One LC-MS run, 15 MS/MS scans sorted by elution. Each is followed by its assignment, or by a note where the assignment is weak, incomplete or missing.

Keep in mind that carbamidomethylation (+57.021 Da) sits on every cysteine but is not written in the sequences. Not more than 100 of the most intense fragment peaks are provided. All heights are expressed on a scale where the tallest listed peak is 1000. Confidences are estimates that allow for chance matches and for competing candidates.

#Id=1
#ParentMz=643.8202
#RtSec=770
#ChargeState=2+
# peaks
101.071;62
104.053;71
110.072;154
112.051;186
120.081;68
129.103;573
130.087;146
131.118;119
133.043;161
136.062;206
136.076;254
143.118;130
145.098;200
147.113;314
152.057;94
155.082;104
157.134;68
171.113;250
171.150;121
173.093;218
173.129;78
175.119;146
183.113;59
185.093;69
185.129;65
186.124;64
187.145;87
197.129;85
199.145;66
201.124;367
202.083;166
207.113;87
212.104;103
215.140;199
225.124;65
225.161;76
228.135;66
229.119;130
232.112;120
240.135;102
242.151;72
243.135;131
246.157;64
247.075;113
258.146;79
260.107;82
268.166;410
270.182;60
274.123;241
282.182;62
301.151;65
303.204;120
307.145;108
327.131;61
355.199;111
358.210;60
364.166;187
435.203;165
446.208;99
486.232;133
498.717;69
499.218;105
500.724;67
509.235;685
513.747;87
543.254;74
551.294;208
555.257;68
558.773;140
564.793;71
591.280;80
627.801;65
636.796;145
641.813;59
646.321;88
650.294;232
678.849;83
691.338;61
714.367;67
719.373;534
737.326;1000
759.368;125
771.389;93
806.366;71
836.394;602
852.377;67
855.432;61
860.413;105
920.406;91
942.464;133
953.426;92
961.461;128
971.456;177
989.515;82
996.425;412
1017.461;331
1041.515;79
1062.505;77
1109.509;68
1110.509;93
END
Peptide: no peptide assigned

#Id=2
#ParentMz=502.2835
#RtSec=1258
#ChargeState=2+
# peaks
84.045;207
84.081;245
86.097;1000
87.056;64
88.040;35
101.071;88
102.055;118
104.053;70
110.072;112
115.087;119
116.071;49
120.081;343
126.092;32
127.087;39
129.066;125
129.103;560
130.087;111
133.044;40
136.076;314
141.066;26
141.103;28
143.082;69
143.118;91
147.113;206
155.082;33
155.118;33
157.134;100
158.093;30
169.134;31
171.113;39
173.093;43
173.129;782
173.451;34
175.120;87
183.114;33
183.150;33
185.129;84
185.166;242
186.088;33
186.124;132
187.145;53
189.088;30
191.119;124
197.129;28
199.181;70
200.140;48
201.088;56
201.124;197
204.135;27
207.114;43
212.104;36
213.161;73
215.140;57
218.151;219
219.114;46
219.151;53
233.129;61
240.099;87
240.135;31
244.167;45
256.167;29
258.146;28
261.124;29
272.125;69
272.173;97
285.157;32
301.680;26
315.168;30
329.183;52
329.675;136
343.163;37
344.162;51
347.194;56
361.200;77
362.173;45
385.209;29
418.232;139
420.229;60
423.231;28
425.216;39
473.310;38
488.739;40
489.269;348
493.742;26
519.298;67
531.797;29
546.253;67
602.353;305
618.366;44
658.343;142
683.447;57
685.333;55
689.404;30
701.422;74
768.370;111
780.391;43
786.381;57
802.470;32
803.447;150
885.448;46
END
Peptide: TVNAVVCIK [highly likely, 90%]
Formula: C43H78N12O13S
Precursor mass error: -0.8 ppm
Matched intensity: 36%
Backbone bonds with an ion: 6 of 8
Peaks accounted for: 84.081 imm. K-NH3, 86.097 imm. L/I, 87.056 imm. N, 129.103 y1-H2O+, 130.087 y1-NH3+, 133.044 imm. C(cam), 147.113 y1+, 173.129 a2+, 183.114 b2-H2O+, 201.124 b2+, 285.157 internal VNA, 315.168 b3+, 420.229 y3+, 519.298 y4+, 618.366 y5+, 689.404 y6+, 803.447 y7+

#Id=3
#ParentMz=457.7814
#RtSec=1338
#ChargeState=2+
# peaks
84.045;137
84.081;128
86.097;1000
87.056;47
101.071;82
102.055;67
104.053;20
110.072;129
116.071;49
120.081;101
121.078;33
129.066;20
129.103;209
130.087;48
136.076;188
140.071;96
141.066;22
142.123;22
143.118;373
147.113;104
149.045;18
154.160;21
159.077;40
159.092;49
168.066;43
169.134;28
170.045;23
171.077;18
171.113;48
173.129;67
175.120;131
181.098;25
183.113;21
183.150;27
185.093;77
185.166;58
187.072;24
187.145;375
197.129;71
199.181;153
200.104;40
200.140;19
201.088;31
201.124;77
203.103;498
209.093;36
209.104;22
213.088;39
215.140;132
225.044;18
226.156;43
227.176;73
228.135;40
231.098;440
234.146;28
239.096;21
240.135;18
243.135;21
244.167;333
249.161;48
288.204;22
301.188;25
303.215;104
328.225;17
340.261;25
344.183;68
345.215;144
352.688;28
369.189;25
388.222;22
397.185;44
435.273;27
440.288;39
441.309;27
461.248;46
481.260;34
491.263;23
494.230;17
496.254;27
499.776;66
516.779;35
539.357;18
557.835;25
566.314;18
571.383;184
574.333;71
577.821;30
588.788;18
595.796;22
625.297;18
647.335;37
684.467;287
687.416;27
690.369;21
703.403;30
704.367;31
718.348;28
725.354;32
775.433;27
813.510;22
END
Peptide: TEIIITPK [highly likely, 90%]
Formula: C42H75N9O13
Precursor mass error: -0.2 ppm
Matched intensity: 59%
Backbone bonds with an ion: 6 of 7
Peaks accounted for: 84.045 imm. E-H2O, 84.081 imm. K-NH3, 86.097 imm. L/I, 102.055 imm. E, 129.103 y1-H2O+, 130.087 y1-NH3+, 147.113 y1+, 187.145 internal IT-CO, 197.129 internal IT-H2O, 199.181 internal II-CO, 203.103 a2+, 213.088 b2-H2O+, 215.140 internal IT, 226.156 y2-H2O+, 227.176 internal II, 231.098 b2+, 243.135 internal EI, 244.167 y2+, 328.225 internal IIT, 340.261 internal III, 344.183 b3+, 345.215 y3+, 440.288 y4-H2O+, 441.309 internal IIIT, 571.383 y5+, 684.467 y6+, 813.510 y7+

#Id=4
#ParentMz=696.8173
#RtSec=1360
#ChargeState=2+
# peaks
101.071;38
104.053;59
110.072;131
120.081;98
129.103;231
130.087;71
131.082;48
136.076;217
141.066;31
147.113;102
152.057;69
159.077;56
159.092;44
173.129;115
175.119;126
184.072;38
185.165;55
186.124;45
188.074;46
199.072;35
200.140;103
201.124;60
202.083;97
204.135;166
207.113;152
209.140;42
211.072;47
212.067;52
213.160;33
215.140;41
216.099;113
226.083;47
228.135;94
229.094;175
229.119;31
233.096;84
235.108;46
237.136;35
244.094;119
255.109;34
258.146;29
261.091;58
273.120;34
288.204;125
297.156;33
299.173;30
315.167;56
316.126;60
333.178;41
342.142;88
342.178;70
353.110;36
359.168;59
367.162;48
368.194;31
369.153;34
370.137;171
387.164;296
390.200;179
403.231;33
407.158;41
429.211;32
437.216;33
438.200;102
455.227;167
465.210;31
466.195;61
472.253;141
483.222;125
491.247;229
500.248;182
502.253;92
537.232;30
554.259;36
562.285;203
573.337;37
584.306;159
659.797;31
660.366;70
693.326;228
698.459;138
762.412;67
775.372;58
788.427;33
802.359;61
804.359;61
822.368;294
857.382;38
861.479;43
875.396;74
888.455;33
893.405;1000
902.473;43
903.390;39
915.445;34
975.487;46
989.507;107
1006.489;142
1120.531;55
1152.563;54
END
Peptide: no confident match
Seems to contain ions of: ASNNIAEMATGEGK [z=2] - 147.113 y1+, 159.077 b2+, 204.135 y2+, 273.120 b3+, 333.178 y3+, 387.164 b4+, 390.200 y4+, 491.247 y5+, 500.248 b5+, 562.285 y6+, 693.326 y7+, 822.368 y8+, 893.405 y9+, 1006.489 y10+, 1120.531 y11+

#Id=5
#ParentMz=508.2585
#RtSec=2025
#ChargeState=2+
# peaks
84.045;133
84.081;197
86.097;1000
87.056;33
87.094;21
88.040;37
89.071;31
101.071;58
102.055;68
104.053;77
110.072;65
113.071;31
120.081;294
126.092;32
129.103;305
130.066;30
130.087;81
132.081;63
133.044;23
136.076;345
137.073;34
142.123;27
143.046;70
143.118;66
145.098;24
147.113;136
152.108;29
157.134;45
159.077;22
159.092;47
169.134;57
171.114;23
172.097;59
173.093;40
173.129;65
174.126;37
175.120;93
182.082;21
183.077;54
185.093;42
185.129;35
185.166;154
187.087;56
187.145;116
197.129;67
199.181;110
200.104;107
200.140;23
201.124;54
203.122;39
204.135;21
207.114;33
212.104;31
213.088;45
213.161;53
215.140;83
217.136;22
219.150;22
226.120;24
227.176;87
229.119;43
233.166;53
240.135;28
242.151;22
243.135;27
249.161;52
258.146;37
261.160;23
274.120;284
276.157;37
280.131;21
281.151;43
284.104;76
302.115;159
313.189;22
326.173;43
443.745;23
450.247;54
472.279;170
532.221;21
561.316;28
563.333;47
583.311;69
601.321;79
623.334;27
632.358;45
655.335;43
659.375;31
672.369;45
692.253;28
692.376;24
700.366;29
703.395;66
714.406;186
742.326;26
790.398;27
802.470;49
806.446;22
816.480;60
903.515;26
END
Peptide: DWIEPVEK [more likely than not, 80%]
Peaks accounted for: 84.045 imm. E-H2O, 84.081 imm. K-NH3, 86.097 imm. L/I, 88.040 a1+, 102.055 imm. E, 129.103 y1-H2O+, 130.087 y1-NH3+, 147.113 y1+, 159.092 imm. W, 258.146 y2-H2O+, 274.120 a2+, 276.157 y2+, 284.104 b2-H2O+, 302.115 b2+, 326.173 internal EPV, 472.279 y4+, 583.311 y5-H2O+, 601.321 y5+, 714.406 y6+

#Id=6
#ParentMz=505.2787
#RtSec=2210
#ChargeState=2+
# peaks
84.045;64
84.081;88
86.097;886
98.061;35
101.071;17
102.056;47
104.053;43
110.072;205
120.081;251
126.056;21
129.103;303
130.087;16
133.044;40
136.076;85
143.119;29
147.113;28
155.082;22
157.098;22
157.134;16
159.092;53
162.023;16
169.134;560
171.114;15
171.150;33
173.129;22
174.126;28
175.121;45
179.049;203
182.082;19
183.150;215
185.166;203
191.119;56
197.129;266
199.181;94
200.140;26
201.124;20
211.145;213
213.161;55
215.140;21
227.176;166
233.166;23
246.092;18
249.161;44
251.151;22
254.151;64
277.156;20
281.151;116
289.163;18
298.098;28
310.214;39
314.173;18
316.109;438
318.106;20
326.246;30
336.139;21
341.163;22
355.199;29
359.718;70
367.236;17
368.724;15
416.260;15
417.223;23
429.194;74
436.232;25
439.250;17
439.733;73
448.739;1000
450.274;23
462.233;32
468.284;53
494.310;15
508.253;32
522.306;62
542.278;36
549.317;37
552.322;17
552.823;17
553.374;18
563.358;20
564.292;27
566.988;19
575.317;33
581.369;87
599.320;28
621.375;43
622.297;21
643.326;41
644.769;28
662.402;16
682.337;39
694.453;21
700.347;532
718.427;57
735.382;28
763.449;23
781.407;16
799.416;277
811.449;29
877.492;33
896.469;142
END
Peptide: no reliable match

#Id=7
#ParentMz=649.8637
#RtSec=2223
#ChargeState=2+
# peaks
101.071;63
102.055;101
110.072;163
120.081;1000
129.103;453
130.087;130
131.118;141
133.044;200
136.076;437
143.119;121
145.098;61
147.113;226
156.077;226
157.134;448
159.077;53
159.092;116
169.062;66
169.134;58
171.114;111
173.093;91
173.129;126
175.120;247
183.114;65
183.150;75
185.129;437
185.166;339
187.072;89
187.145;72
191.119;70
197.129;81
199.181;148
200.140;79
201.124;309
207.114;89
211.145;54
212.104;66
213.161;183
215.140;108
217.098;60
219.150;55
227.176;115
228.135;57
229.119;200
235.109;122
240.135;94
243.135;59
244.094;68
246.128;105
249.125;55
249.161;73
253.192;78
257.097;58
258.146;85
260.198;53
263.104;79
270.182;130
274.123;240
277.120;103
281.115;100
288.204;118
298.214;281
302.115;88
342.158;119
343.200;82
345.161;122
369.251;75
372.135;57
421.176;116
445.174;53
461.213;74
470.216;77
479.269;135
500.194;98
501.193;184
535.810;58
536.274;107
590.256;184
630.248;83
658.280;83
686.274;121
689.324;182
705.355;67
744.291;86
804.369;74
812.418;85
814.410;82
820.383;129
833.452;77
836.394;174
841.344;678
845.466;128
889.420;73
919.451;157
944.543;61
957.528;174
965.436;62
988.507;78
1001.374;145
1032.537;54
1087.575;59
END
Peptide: no peptide assigned

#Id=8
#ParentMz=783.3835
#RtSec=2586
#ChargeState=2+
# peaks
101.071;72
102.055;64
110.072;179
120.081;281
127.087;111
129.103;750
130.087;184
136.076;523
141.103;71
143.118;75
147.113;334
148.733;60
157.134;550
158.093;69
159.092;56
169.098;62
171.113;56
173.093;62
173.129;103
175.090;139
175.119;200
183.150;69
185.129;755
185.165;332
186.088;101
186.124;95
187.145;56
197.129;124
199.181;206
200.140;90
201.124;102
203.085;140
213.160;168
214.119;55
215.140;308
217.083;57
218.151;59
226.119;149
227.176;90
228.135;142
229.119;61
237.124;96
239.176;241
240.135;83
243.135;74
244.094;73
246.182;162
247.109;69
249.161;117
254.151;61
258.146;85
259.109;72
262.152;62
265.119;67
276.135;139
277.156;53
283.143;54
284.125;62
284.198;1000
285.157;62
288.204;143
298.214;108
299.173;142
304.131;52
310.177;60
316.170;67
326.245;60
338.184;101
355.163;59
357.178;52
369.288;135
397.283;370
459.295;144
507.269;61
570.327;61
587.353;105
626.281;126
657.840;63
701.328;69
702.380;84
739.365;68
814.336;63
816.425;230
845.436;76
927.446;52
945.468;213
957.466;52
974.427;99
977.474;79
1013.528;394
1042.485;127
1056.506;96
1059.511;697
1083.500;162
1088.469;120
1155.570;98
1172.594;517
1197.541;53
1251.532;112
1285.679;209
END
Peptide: not identified

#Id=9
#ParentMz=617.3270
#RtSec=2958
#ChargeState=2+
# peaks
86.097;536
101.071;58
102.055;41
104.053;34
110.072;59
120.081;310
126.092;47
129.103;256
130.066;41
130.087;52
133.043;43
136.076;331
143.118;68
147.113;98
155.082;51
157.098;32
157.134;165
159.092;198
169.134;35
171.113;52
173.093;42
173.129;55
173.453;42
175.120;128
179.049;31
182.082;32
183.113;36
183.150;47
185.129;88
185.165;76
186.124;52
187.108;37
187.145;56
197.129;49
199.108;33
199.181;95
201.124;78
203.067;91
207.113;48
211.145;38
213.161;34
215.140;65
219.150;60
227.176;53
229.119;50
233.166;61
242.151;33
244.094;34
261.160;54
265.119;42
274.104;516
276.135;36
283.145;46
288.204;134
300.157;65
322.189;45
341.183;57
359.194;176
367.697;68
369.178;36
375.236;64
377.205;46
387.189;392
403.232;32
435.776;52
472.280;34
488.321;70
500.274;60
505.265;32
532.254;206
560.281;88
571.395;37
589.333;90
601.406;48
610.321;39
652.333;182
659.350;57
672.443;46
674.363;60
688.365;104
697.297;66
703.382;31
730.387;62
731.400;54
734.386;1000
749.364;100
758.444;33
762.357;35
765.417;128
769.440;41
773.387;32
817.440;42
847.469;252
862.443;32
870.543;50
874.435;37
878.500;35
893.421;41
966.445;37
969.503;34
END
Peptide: SDAIIPVSEFR [more likely than not, 80%]
Peaks accounted for: 86.097 imm. L/I, 102.055 imm. E, 120.081 imm. F, 175.120 y1+, 203.067 b2+, 274.104 b3+, 300.157 internal DAI, 322.189 y2+, 359.194 a4+, 367.697 y6++, 369.178 b4-H2O+, 387.189 b4+, 472.280 a5+, 500.274 b5+, 734.386 y6+, 765.417 b8-H2O+, 847.469 y7+

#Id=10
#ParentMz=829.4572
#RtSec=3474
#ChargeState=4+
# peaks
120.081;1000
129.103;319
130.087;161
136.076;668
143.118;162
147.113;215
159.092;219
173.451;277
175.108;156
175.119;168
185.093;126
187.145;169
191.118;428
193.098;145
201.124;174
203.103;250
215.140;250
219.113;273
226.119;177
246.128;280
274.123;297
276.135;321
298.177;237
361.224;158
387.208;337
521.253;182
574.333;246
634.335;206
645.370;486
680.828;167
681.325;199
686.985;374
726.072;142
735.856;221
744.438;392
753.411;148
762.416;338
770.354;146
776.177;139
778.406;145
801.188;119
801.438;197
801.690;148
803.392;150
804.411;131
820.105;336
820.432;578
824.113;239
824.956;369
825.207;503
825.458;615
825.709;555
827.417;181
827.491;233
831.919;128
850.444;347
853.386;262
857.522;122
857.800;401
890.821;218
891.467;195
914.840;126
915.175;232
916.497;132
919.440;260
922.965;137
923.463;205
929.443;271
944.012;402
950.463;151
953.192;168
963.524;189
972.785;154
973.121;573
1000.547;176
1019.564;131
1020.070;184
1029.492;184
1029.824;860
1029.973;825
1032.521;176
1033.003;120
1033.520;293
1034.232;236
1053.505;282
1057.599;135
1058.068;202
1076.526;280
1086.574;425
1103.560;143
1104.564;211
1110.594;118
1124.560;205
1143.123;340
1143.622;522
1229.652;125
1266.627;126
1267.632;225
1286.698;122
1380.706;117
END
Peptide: LTDKDVQINIHEIKRPELDAEIVATNIAR [highly likely, 90%]
Formula: C144H244N42O47
Precursor mass error: +0.1 ppm
Matched intensity: 22%
Backbone bonds with an ion: 11 of 28
Peaks accounted for: 175.119 y1+, 187.145 a2+, 215.140 b2+, 574.333 y5+, 645.370 y6+, 744.438 y7+, 753.411 b19+++, 801.188 y28++++, 801.438 y21+++, 820.105 b21+++, 824.956 precursor-H2O++++, 825.207 precursor-NH3++++, 825.458 y15-H2O++, 857.522 y8+, 857.800 b22+++, 890.821 b23+++, 953.192 y25+++, 1019.564 y18++, 1020.070 y18++ isotope, 1034.232 y27+++, 1057.599 y10+, 1229.652 b21++

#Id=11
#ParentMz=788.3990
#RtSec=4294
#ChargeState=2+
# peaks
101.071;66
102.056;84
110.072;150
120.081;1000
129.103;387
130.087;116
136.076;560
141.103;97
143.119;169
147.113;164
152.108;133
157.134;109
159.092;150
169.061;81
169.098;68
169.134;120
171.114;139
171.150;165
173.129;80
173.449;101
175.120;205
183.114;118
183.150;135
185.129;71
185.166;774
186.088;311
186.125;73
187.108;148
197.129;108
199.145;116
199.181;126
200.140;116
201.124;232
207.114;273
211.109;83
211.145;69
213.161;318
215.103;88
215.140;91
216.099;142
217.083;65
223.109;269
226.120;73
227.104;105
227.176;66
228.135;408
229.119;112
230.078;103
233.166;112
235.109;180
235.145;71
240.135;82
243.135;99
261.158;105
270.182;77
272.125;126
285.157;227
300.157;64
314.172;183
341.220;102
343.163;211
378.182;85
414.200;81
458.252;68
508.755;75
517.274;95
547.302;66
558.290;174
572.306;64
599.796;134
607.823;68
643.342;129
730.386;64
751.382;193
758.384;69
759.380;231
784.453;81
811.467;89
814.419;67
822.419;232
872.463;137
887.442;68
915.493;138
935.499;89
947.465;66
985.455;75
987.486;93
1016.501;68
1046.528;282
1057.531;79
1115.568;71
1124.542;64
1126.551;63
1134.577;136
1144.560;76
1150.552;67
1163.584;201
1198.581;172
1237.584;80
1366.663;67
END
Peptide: unknown
Seems to contain ions of: VVDVDLIAPYICAK [z=2] - 147.113 y1+, 199.145 b2+, 314.172 b3+, 378.182 y3+, 751.382 y6+, 822.419 y7+, 935.499 y8+

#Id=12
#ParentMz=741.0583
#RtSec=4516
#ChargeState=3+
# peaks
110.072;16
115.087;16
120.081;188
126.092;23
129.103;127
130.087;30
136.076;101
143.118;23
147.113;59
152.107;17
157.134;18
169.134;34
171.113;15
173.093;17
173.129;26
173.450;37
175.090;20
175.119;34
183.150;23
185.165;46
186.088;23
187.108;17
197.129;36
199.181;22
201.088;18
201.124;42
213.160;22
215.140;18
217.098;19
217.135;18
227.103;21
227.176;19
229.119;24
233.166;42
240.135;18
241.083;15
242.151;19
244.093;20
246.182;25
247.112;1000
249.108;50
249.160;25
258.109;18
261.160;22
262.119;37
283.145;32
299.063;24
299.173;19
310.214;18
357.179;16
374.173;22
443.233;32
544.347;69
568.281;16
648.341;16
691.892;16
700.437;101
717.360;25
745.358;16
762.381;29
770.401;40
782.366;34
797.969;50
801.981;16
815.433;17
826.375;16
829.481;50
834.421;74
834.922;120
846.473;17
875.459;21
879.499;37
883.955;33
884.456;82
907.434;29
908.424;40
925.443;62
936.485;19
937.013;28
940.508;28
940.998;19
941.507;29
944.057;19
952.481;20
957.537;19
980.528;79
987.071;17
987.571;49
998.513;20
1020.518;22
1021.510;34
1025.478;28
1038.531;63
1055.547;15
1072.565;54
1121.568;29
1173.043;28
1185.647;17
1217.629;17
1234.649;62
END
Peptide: FNSDYIVNILIGRPTDEVR [highly likely, 85%]
Formula: C99H157N27O31
Precursor mass error: -0.4 ppm
Matched intensity: 13%
Backbone bonds with an ion: 6 of 18
Peaks accounted for: 120.081 imm. F, 136.076 imm. Y, 175.119 y1+, 262.119 b2+, 691.892 y12++, 797.969 y14++, 879.499 y15++, 937.013 y16++, 980.528 y17++

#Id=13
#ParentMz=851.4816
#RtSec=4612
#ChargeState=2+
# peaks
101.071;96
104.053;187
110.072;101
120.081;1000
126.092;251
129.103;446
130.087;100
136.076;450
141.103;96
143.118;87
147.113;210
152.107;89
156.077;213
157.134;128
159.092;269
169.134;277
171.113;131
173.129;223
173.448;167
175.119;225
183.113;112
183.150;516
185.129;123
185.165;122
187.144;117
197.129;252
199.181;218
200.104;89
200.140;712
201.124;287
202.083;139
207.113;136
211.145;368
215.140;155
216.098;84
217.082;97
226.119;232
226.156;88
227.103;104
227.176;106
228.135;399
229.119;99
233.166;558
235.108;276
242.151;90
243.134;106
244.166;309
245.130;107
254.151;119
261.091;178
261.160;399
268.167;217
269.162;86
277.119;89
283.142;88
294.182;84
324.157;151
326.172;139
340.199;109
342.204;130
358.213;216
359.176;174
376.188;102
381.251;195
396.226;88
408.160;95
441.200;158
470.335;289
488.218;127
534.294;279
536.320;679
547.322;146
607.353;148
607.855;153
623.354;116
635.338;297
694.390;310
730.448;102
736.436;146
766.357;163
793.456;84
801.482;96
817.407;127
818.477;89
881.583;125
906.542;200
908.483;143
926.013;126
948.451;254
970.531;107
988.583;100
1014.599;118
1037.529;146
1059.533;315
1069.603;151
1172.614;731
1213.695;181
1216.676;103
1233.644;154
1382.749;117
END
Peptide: IFIDPQGLFTINVPK [more likely than not, 80%]
Peaks accounted for: 101.071 imm. Q, 120.081 imm. F, 129.103 y1-H2O+, 130.087 y1-NH3+, 147.113 y1+, 226.156 y2-H2O+, 233.166 a2+, 244.166 y2+, 261.160 b2+, 607.353 y11++, 607.855 y11++ isotope, 818.477 y7+, 988.583 y9+, 1213.695 y11+

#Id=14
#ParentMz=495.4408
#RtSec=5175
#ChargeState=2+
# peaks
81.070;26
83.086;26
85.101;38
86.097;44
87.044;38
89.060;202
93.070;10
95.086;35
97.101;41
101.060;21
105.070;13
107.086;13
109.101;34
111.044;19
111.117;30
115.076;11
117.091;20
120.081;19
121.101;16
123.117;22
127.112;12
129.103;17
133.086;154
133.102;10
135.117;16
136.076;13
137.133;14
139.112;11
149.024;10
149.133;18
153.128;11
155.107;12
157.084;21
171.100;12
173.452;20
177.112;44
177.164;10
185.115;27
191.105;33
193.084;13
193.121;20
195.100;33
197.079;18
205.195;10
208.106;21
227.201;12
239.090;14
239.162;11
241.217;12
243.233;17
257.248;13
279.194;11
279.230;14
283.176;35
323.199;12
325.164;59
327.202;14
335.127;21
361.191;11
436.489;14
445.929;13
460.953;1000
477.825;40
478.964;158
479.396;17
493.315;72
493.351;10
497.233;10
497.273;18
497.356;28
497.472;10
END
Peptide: unidentified

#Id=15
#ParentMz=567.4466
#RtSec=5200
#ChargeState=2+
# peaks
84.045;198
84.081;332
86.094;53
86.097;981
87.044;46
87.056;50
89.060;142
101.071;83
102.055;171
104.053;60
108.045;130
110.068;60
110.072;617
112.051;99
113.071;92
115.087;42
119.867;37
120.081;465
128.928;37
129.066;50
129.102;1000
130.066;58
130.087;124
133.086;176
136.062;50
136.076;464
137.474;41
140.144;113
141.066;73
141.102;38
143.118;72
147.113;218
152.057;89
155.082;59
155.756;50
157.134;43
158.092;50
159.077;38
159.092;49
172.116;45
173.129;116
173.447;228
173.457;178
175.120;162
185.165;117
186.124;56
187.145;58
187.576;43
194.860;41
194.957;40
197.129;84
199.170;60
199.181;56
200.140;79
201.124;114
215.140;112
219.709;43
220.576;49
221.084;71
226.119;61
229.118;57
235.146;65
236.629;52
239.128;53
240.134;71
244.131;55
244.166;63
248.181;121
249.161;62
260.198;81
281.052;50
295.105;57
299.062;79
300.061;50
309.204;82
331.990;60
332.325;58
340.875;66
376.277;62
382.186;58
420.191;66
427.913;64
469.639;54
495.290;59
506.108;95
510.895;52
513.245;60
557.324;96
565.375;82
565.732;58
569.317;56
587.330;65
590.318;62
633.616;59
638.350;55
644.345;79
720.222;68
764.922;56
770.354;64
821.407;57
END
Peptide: no peptide assigned

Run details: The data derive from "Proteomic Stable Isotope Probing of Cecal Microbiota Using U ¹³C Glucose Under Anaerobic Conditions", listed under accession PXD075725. Proteins extracted from anaerobic cultures, FASP trypsin digestion (30 kDa filters), desalted; 1 µg peptides on XSelect CSH C18 nanoLC, 90 min gradient, Orbitrap Fusion DDA, HCD MS2 at 30,000 resolution, 5 m/z isolation window. The peptides come from proteins digested with trypsin. Setup: Orbitrap Fusion Lumos, HCD.